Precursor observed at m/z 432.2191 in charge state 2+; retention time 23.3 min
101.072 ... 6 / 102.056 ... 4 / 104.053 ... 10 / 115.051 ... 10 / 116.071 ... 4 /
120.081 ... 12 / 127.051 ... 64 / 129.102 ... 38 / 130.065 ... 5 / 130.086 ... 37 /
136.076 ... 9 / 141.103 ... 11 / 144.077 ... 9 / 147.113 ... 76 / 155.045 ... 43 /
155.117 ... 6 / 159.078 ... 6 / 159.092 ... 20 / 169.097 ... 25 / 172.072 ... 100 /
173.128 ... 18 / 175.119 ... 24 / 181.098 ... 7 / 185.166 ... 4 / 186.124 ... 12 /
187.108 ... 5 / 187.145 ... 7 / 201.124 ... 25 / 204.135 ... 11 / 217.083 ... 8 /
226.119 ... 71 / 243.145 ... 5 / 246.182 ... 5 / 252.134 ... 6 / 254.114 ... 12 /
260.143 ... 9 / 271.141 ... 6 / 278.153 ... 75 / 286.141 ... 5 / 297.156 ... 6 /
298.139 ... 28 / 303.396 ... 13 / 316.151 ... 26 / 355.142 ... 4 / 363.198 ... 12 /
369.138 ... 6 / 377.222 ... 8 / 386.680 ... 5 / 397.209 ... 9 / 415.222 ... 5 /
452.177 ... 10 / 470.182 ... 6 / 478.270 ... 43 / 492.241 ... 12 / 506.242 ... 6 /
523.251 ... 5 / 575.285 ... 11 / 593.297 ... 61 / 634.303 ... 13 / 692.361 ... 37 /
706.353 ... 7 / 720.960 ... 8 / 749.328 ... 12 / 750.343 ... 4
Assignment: GNVDTVMK
ID confidence: high, 99%
Modifications: none; Mass error: +2.1 ppm; Share of listed intensity explained: 60%; Bonds covered: 6 of 7; Source protein: Ectonucleotide pyrophosphatase/phosphodiesterase family member 7 (Enpp7, Q3TIW9); Residues: 171-178
Ion assignments:
| m/z | ion |
|---|---|
| 172.072 | b2 |
| 147.113 | y1 |
| 278.153 | y2 |
| 593.297 | y5 |
| 155.045 | b2-NH3 |
| 478.270 | y4 |
| 129.102 | y1-H2O |
| 692.361 | y6 |
| 130.086 | y1-NH3 |
| 298.139 | int VDT-H2O |
| 316.151 | int VDT |
| 201.124 | int TV |
| 173.128 | int TV-CO |
| 254.114 | b3-NH3 |
| 575.285 | y5-H2O |
| 104.053 | imm. M |
| 260.143 | y2-H2O |
| 144.077 | a2 |
| 377.222 | y3 |
| 217.083 | int DT |
| 369.138 | b4-NH3 |
| 271.141 | b3 |
| 415.222 | int VDTV |
| 243.145 | a3 |

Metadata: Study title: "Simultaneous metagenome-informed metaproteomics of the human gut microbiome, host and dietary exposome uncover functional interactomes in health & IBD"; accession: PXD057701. The study's record names Homo sapiens and Mus musculus. Proteolysis: trypsin. Fragmentation technique: HCD.